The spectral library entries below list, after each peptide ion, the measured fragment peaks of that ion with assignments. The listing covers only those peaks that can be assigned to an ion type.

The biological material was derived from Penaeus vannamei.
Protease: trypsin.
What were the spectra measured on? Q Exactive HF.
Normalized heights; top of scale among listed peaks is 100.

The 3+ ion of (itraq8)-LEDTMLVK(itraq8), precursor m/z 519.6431
104.053   36 [immonium M] / 305.209   27 [intact tag] / 418.294   84 [b1] / 451.315   100 [y1] / 547.340   9 [b2] / 550.385   35 [y2] / 662.363   23 [b3] / 663.472   10 [y3] /
745.400   18 [b4-H2O] / 763.410   28 [b4] / 894.444   21 [b5]
Probability: 0.99

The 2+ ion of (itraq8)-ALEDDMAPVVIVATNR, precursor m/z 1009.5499
175.119   31 [y1] / 348.252   12 [a1] / 376.245   100 [b1] / 489.326   21 [b2] / 618.375   15 [b3] / 733.405   17 [b4] / 848.426   26 [b5] / 968.601   23 [y9] /
1039.630   12 [y10] / 1050.509   22 [b7] / 1170.671   17 [y11] / 1285.692   18 [y12] / 1400.719   12 [y13] / 1642.843   15 [y15]
Probability: 0.99

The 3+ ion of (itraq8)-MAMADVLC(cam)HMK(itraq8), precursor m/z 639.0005
104.053   12 [immonium M] / 110.071   100 [immonium H] / 133.043   26 [immonium C(cam)] / 187.071   7 [internal-AD] / 203.083   8 [internal-AM] / 270.101   6 [internal-C(cam)H-CO] / 298.096   14 [internal-C(cam)H] / 305.208   17 [intact tag] /
318.110   9 [internal-MAD] / 360.211   30 [y3^2+] / 389.147   6 [internal-AMAD] / 436.249   36 [b1] / 440.224   10 [y4^2+] / 451.314   81 [y1] / 507.287   40 [b2] / 546.303   7 [y6^2+] /
582.355   59 [y2] / 610.333   7 [a3] / 709.365   13 [b4] / 719.418   29 [y3] / 824.392   87 [b5] / 879.444   13 [y4] / 923.459   37 [b6] / 992.522   7 [y5] /
1036.538   18 [b7] / 1196.570   7 [b8]
Probability: 0.99